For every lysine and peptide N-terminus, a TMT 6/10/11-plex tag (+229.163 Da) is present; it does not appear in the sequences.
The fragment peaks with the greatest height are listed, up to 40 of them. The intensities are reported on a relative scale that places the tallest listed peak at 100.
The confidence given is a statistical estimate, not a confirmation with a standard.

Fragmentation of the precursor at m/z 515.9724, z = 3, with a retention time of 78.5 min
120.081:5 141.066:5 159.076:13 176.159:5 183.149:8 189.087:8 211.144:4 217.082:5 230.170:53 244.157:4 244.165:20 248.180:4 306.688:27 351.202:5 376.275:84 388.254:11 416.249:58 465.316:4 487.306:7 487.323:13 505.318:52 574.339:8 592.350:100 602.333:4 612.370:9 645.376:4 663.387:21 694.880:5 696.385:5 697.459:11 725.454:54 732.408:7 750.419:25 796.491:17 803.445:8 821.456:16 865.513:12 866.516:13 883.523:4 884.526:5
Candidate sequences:
1. WVPIASASEK (confident)
Modifications: only the fixed ones
Monoisotopic mass: 1544.8968 Da
Precursor error: -0.9 ppm
Matched intensity: 88%
Protein match: BCL7-like (BCL7-like, O76857)
Taxon: Drosophila melanogaster
Peak labels:
internal AS-H2O	141.066
internal AS	159.076
internal PI-CO	183.149
internal SE-CO	189.087
internal PI	211.144
internal SE	217.082
tag ion	230.170
y2-H2O++	244.157
y1	376.275
a1	388.254
b1	416.249
y2-H2O	487.306
a2	487.323
y2	505.318
y3-H2O	574.339
y3	592.350
b3	612.370
y4-H2O	645.376
y4	663.387
a4	697.459
b4	725.454
y5-H2O	732.408
y5	750.419
b5	796.491
y6-H2O	803.445
y6	821.456
b6-H2O	865.513
b6-H2O isotope	866.516
b6	883.523
b6 isotope	884.526

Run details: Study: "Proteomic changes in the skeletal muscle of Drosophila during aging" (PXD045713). Derived from Drosophila melanogaster. Conditions of this sample: run type: fraction series; strain: w1118; material: thorax (skeletal muscle), male; mixed conditions: age 1 week and 8 weeks; fraction: 7. Protease: trypsin. Note that the data were acquired on Orbitrap Fusion with HCD fragmentation.